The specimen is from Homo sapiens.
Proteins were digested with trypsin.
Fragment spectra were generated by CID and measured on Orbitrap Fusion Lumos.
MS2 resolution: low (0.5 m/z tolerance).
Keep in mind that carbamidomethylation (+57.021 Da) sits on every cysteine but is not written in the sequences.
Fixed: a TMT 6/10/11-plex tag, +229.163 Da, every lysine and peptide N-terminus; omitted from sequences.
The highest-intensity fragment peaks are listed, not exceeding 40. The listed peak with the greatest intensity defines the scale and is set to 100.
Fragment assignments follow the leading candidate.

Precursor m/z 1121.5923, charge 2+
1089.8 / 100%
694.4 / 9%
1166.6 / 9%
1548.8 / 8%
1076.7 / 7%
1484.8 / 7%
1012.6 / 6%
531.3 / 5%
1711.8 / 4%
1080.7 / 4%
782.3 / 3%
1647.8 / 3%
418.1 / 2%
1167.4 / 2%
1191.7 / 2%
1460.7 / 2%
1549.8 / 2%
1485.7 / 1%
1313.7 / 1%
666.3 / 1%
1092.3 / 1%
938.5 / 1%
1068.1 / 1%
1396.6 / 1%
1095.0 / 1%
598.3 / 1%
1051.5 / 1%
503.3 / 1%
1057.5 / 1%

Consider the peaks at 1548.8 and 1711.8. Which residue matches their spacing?
The spacing of 163.0 matches tyrosine (Y), whose residue mass is 163.1.

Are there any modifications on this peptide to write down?
Yes, it has oxidation on M10.

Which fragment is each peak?
y7 at 782.3 | y9 at 1076.7 | y13 at 1548.8 | y14 at 1711.8 | b3 at 531.3 | b4 at 694.4 | b6 at 938.5 | b8 at 1166.6 | b9 at 1313.7 | b10 at 1460.7 | a3 at 503.3 | y13 isotope at 1549.8

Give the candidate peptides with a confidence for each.
TSIYPFLDFM(ox)PSPQVVR (confidence 99%)

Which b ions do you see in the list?
b3, b4, b6, b8, b9 and b10.